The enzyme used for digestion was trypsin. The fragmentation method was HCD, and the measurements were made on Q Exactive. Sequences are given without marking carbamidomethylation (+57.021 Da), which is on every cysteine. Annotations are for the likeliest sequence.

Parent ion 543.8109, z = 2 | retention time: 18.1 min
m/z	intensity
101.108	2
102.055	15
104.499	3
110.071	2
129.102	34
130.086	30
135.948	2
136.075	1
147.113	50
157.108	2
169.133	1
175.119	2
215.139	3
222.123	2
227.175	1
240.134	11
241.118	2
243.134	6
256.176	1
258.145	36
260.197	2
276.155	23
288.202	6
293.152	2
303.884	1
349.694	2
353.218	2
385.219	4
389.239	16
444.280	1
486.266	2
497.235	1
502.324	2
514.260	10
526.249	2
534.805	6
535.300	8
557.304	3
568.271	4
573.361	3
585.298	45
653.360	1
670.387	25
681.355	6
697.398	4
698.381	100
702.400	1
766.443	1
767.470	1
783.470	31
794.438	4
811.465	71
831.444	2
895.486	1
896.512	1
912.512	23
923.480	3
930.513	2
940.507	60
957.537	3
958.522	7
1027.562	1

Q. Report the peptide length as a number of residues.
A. It has 9 residues.

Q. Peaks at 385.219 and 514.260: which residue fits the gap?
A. The distance between the peaks is 129.041, which fits the residue mass of glutamate (E), 129.043.

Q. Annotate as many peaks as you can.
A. 101.11 = immonium K | 102.06 = immonium E | 129.10 = y1-H2O | 130.09 = y1-NH3 | 147.11 = y1 | 215.14 = internal LE-CO | 227.18 = internal IL | 243.13 = internal LE | 256.18 = b2 | 258.15 = y2-H2O | 276.16 = y2 | 293.15 = b5++ | 349.69 = b6++ | 385.22 = b3 | 389.24 = y3 | 486.27 = a4 | 497.24 = b4-NH3 | 502.32 = y4 | 514.26 = b4 | 534.81 = p-H2O++ | 535.30 = p-NH3++ | 557.30 = a5 | 568.27 = b5-NH3 | 573.36 = y5 | 585.30 = b5 | 670.39 = a6 | 681.36 = b6-NH3 | 698.38 = b6 | 702.40 = y6 | 783.47 = a7 | 794.44 = b7-NH3 | 811.47 = b7 | 831.44 = y7 | 912.51 = a8 | 923.48 = b8-NH3 | 930.51 = y8 | 940.51 = b8

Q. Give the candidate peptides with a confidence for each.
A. RVEEAILEK [99%]

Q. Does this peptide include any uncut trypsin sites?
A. 1 in total, after R1.

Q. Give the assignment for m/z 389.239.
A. The ion y3 gives the peak at m/z 389.239; it corresponds to the last 3 residues (LEK), charge 1+.

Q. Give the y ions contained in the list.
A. y1, y2, y3, y4, y5, y6, y7 and y8.

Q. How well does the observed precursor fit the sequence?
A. m/z (calc) = 543.8113; error = -0.8 ppm.